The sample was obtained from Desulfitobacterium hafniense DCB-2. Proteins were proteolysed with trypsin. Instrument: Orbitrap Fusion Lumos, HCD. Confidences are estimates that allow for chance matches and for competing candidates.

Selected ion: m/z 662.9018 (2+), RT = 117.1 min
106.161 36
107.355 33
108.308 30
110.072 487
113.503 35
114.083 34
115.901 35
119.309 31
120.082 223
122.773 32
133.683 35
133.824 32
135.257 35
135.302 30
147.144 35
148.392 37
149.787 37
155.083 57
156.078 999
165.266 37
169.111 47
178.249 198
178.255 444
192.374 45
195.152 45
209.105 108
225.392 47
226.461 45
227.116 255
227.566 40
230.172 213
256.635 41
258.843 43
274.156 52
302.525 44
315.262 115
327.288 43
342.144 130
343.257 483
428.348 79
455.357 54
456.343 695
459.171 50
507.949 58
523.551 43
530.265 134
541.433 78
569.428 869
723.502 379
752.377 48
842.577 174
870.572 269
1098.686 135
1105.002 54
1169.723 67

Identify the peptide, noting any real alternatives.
{"(+229.16)-LILPGFIDAH": "firm, 99%"}

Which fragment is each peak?
110.072: imm(H); 120.082: imm(F); 155.083: internal PG; 156.078: y1; 209.105: y2-18; 227.116: y2; 230.172: tag ion; 315.262: a1; 342.144: y3; 343.257: b1; 428.348: a2; 456.343: b2; 530.265: internal PGFID; 541.433: a3; 569.428: b3; 723.502: b5; 842.577: a6; 870.572: b6; 1098.686: b8; 1169.723: b9

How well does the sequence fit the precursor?
Calculated m/z 662.8950 implies an error of +10.3 ppm.

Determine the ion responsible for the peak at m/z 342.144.
At m/z 342.144 the ion is y3, which denotes the last 3 residues (DAH), charge 1+.

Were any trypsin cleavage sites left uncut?
Missed cleavages: none.

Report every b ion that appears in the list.
b1, b2, b3, b5, b6, b8 and b9.